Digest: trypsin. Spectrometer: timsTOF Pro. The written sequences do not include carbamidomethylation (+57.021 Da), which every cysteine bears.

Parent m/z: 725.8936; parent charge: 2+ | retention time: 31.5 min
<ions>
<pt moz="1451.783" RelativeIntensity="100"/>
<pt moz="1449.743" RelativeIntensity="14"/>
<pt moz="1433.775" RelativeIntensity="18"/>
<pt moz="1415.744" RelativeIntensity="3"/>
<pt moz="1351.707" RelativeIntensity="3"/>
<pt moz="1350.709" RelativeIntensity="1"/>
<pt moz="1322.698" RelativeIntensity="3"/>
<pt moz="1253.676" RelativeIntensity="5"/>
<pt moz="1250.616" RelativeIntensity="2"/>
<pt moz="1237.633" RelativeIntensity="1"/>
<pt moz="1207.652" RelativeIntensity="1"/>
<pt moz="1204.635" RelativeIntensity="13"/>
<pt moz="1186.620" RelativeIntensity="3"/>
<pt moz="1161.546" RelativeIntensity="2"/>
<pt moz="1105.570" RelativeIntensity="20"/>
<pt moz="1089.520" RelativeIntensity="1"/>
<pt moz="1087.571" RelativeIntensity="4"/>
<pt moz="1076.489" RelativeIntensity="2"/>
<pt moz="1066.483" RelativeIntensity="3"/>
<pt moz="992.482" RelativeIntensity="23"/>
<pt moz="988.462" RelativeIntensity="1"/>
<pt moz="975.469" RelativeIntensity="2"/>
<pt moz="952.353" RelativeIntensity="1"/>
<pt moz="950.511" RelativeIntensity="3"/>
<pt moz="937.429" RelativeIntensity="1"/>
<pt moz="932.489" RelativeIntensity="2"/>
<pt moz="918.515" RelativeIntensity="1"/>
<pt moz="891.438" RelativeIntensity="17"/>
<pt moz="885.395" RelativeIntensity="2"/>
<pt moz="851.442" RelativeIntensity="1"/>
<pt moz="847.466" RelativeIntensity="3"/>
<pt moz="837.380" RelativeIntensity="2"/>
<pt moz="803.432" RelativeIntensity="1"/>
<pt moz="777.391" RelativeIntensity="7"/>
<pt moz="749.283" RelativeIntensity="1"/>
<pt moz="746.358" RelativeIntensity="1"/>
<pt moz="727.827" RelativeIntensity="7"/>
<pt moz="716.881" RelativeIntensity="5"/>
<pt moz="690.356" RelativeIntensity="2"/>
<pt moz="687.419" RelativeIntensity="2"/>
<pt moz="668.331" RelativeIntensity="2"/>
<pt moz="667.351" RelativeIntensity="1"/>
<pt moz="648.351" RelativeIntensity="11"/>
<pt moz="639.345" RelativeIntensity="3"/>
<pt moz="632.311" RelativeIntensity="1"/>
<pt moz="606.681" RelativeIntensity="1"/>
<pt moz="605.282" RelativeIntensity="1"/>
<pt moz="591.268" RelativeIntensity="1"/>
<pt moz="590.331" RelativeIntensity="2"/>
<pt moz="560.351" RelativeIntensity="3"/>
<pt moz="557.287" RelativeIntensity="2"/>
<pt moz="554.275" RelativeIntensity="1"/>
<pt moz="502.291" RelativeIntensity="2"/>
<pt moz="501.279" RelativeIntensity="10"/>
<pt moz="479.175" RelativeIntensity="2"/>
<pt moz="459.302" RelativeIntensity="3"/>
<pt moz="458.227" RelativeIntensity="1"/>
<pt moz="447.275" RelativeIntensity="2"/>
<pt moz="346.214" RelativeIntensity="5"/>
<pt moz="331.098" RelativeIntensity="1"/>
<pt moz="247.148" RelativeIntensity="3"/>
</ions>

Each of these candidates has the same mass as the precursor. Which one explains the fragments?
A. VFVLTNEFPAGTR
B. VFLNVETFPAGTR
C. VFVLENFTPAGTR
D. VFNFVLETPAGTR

Candidate A: VFVLTNEFPAGTR. Ion matches (b and y): 14 for A, 7 for B, 9 for C and 5 for D.

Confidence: 0.99
Ion assignments: y9 at 992.482, y10 at 1105.570, y8 at 891.438, y11 at 1204.635, y6 at 648.351, y5 at 501.279, y7 at 777.391, b3 at 346.214, precursor-H2O²⁺ at 716.881, y10-H2O at 1087.571, y11-H2O at 1186.620, b2 at 247.148, b4 at 459.302, b8 at 950.511, y12 at 1351.707, b5 at 560.351, b8-H2O at 932.489, y9-NH3 at 975.469, b7 at 803.432, y12-H2O²⁺ at 667.351, int(LTNE) at 458.227